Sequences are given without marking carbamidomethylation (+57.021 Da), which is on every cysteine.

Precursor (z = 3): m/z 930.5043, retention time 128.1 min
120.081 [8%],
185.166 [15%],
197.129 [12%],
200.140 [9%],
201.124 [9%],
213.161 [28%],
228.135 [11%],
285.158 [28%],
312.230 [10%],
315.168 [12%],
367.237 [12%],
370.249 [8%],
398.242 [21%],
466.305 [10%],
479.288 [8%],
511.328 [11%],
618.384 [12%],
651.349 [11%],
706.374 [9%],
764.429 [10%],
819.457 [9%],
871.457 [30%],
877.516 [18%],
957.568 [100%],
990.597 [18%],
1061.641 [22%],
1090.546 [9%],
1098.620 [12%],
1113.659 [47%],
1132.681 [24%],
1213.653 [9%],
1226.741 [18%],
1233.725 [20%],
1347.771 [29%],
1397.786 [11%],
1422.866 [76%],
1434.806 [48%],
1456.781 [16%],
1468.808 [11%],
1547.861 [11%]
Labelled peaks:
871.457,y(9)+
1098.620,y(11)+ +VK
1213.653,y(12)+ +D
1468.808,y(15)+ +AAL
213.161,b(2)+ +IV
312.230,b(3)+ +V
185.166,a(2)+
120.081,imm(F)
Best hit: IVVLEYSFADALAALDVKPVGIADDGK (very likely, 90%)
Mods: none; Formula: C128H205N29O40; Calculated mass: 2788.4899 Da; Precursor error: +0.4 ppm; Neutral mass: 2788.491 Da; Residues the ladder does not order: I1-V2, L4-L12, A13-L15, V17-K18, P19-K27

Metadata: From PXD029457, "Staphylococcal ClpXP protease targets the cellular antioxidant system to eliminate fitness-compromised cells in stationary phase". This sample is of Staphylococcus aureus origin. enzyme=trypsin. Spectrometer: Orbitrap Fusion Lumos.